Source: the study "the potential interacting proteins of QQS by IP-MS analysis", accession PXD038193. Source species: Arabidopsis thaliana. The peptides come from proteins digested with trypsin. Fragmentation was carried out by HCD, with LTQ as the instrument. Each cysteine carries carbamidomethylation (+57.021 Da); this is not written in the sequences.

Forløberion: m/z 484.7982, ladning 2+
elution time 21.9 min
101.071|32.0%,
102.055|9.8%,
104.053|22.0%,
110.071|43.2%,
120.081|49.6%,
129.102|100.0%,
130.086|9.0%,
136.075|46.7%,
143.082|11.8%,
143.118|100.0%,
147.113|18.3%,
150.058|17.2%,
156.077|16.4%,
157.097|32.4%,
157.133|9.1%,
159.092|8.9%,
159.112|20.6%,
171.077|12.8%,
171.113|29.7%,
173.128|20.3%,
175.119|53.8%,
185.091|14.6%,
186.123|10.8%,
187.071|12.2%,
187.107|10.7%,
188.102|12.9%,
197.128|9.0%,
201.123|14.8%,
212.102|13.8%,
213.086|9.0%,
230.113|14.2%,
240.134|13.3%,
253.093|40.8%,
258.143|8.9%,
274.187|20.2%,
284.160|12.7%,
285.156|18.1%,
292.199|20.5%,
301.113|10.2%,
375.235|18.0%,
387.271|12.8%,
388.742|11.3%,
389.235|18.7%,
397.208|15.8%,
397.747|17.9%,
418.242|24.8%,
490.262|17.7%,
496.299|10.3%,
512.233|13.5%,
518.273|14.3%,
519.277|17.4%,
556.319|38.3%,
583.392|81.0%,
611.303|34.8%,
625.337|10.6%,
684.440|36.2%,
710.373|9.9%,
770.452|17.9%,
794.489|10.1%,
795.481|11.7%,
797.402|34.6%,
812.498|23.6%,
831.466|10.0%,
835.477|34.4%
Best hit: GVQTPVIVR
Confidence: 0.99
Mods: none
Chemical formula: C43H77N13O12
Theoretical neutral mass: 967.5815 Da
Precursor mass error: +0.4 ppm
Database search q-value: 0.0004
Measured neutral mass: 967.582 Da
Residues whose order the peaks leave open: G1-V2, P5-V6
Ion assignments: 175.119: y1 | 274.187: y2 | 387.271: y3 | 583.392: y5 | 292.199: y5²⁺ | 684.440: y6 | 812.498: y7 | 157.097: b2 | 285.156: b3 | 397.747: y7-H2O²⁺ | 129.102: a2 | 101.071: imm Q